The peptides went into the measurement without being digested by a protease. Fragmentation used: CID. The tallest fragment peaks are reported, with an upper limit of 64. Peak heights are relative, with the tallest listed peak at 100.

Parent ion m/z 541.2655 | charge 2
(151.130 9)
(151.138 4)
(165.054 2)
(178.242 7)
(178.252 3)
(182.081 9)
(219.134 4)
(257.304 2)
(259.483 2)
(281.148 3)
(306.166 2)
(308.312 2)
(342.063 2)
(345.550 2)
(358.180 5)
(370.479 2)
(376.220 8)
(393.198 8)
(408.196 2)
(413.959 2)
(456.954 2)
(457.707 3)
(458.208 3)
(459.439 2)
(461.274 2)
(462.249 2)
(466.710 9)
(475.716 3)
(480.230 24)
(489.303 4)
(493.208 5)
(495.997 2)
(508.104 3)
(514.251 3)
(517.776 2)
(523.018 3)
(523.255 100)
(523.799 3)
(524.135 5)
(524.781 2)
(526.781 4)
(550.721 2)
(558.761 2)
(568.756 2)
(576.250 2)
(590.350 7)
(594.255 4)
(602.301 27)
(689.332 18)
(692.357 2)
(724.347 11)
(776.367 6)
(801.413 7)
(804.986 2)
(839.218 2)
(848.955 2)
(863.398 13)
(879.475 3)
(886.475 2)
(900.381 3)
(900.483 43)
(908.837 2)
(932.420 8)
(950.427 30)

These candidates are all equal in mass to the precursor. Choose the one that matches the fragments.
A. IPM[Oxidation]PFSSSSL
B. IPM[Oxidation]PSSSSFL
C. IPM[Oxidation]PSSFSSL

Chosen: A (IPM[Oxidation]PFSSSSL).

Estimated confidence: 98%
Annotation: {"y2": 219.134, "y3": 306.166, "b3": 358.180, "y4": 393.198, "y5": 480.230, "internal-PM[Oxidation]PFS": 576.250, "b5": 602.301, "b6": 689.332, "y7": 724.347, "b7": 776.367, "b8": 863.398, "b9-H2O": 932.420, "b9": 950.427}